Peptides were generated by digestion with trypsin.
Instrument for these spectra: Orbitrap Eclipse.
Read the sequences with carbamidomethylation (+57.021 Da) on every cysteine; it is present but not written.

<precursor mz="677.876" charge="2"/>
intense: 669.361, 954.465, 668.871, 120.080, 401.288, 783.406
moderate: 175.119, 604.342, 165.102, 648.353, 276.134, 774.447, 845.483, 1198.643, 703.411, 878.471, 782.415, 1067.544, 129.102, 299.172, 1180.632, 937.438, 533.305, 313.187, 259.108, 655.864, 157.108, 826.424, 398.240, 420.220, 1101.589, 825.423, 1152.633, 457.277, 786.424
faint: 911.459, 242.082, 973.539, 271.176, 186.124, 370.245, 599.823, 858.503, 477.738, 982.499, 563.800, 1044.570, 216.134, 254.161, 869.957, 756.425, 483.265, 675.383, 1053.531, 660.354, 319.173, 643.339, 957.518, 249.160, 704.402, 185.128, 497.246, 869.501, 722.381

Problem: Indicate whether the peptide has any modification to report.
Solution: None.

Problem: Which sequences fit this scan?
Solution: RPGGETAIGDIIR
Estimated probability: 99%
Other candidates: n/a

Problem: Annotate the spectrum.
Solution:
175.119 → y1
401.288 → y3
858.503 → y8
1044.570 → y10
1101.589 → y11
1198.643 → y12
599.823 → y12++
254.161 → b2
497.246 → b5
782.415 → b8
420.220 → b9++
954.465 → b10
477.738 → b10++
1067.544 → b11
1180.632 → b12
157.108 → y1-H2O
271.176 → y2-NH3
937.438 → b10-NH3
1152.633 → a12
668.871 → prec-H2O++
669.361 → prec-NH3++
185.128 → internal-AI
Another precursor seems to contribute: FQPSKPSTNAQAAVALTSGR, charge 3, m/z 677.69; its peaks: b2 276.134, y3 319.173, y5 533.305, y6 604.342, y7 703.411, y8 774.447, y9 845.483, y10 973.539